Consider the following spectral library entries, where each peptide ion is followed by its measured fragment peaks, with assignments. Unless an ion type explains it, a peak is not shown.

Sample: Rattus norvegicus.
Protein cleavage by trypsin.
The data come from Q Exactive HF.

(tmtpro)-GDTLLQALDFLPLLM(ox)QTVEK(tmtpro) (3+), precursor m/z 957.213
120.081 | 14 immonium F
183.149 | 10 int. LP-CO
211.144 | 12 int. LP
242.150 | 10 int. LQ
300.156 | 6 int. ALD
305.215 | 5 cleaved tag
324.228 | 8 int. LPL
428.214 | 10 int. QALD
451.320 | 34 y1
471.263 | 8 int. PLLM(ox)
477.263 | 5 b2
578.310 | 11 b3
580.363 | 38 y2
599.322 | 5 int. PLLM(ox)Q
673.385 | 5 b4-H2O
679.431 | 23 y3
691.395 | 80 b4
780.479 | 27 y4
804.479 | 100 b5
891.511 | 6 y5-NH3
908.537 | 15 y5
932.537 | 60 b6
991.574 | 15 y6-CH4SO
1003.575 | 84 b7
1055.573 | 12 y6
1104.660 | 6 y7-CH4SO
1116.658 | 22 b8
1168.655 | 6 y7
1231.686 | 42 b9
1314.796 | 37 y9-CH4SO
1378.793 | 19 y9
1491.840 | 21 b11
Confidence: firm

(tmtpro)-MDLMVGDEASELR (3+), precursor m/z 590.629
175.119 | 16 y1
288.203 | 18 y2
305.215 | 11 cleaved tag
436.255 | 7 b1
504.278 | 18 y4
551.282 | 79 b2
575.315 | 29 y5
636.371 | 11 a3
664.366 | 100 b3
686.346 | 7 y6-H2O
704.357 | 32 y6
767.411 | 14 a4
795.406 | 88 b4
819.384 | 22 y7
858.395 | 7 y8-H2O
876.405 | 99 y8
975.474 | 31 y9
Confidence: firm